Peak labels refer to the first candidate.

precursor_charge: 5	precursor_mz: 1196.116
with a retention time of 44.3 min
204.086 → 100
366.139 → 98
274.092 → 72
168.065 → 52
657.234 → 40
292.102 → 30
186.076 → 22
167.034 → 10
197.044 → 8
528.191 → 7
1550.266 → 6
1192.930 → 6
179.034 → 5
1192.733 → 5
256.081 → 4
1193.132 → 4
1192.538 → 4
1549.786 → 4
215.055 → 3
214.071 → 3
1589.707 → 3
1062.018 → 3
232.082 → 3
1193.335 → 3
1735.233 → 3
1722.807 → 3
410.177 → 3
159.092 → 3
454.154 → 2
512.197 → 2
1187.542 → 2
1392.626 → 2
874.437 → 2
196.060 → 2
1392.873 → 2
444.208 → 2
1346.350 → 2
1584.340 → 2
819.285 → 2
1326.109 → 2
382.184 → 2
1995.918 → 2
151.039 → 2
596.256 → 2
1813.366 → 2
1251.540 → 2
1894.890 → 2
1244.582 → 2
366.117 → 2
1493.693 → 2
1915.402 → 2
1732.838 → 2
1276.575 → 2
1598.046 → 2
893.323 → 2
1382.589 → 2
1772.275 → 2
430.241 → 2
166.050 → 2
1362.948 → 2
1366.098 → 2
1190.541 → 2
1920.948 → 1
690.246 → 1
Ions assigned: -
Proposed peptide: no reliable match
Measured neutral mass: 5975.544 Da

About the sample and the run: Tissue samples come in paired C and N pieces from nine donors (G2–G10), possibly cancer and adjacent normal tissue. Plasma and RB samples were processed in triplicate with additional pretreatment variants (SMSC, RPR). Conditions of this sample: material: plasma. The proteins were cleaved with trypsin. Spectra were acquired by HCD fragmentation.